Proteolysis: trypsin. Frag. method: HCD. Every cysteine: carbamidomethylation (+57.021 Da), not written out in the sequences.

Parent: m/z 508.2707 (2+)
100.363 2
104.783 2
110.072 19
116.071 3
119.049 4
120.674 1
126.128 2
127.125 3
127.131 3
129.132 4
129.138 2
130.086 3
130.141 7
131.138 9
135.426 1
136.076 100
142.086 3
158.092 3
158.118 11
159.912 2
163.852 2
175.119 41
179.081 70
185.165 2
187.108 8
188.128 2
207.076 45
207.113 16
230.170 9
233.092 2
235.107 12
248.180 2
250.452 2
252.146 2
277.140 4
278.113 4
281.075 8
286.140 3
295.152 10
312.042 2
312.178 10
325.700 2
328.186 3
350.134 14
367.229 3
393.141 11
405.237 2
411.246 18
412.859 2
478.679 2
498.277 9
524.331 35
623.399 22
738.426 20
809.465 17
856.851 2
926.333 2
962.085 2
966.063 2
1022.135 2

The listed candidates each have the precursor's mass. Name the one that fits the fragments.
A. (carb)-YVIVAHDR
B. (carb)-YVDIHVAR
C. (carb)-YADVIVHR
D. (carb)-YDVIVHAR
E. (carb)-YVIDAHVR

Answer: C
Matching the b and y ions to the spectrum gives 4 for A, 4 for B, 11 for C, 4 for D and 5 for E.

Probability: 0.99
Identified fragments: 136.076 (immonium Y), 179.081 (a1), 207.076 (b1), 175.119 (y1), 524.331 (y4), 623.399 (y5), 738.426 (y6), 110.072 (immonium H), 411.246 (y3), 809.465 (y7), 393.141 (b3), 295.152 (y2-NH3), 312.178 (y2), 278.113 (b2), 286.140 (int ADV), 328.186 (int DVI), 158.092 (y1-NH3), 405.237 (y7²⁺)